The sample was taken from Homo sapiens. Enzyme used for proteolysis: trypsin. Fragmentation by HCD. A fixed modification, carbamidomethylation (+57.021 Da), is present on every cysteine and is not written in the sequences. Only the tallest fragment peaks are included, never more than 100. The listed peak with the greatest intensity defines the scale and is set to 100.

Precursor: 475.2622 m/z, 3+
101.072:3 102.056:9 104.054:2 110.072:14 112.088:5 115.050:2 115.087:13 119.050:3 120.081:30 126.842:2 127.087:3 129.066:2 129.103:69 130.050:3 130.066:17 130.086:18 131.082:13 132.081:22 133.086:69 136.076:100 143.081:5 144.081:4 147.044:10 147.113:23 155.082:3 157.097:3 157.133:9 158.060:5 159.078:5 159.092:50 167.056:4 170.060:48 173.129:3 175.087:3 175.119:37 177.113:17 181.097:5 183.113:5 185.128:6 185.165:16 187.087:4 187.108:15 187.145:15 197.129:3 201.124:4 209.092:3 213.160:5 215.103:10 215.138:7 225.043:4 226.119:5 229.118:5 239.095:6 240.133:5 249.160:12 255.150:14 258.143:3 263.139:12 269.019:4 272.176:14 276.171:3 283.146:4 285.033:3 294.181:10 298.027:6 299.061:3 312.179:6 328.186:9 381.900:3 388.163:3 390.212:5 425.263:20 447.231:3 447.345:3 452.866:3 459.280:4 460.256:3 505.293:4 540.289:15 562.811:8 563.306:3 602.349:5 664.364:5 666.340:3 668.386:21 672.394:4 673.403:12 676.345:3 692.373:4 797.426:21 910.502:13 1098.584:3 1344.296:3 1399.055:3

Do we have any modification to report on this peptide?
No.

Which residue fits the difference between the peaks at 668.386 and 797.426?
The gap comes to 129.040. The residue that fits is glutamate (E), residue mass 129.043.

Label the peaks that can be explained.
175.12 y1 +R, 312.18 y2 +H, 425.26 y3 +L, 540.29 y4 +D, 668.39 y5 +K, 797.43 y6 +E, 505.29 y8++ +VI, 562.81 y9++ +D, 390.21 y6-H2O++, 272.18 a2, 328.19 int(LDV), 102.06 E immonium, 110.07 H immonium, 112.09 R-NH3 immonium, 159.09 W immonium

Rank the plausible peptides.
{"WLDVIEKDLHR": "almost certain"}

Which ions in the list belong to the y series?
y1, y2, y3, y4, y5, y6, y8 and y9.

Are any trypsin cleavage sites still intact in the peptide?
Yes, 1; the enzyme did not cut after K7.

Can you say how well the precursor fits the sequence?
Taking 475.2613 as the calculated m/z, the error equals +2.0 ppm.

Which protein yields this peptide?
TBC1 domain family member 10B (TBC1D10B, Q4KMP7), residues 399 to 409.